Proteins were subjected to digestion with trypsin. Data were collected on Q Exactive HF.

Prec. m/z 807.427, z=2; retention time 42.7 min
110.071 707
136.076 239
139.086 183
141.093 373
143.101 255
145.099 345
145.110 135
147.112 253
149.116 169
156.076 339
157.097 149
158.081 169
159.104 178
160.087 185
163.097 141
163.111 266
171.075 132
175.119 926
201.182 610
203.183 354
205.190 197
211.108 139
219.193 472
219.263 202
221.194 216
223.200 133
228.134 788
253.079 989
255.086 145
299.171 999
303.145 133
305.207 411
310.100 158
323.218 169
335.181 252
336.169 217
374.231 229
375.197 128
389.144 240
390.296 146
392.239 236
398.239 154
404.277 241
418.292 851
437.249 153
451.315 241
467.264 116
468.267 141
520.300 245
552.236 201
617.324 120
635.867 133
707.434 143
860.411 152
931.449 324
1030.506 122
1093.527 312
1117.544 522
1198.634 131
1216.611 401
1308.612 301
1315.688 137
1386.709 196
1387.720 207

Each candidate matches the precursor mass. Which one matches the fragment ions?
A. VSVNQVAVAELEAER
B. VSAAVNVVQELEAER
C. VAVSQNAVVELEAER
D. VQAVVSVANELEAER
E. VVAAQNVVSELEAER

D.

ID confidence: 0.99
Fragment ions:
ion	m/z
y1+	175.12
b2-NH3+	211.11
b2+	228.13
b3+	299.17
y3+	375.20
b4+	398.24
y5+	617.32
y7+	860.41
y8+	931.45
y9+	1030.51
y10+	1117.54
y11+	1216.61
y12+	1315.69
y13+	1386.71
y13+ 13C	1387.72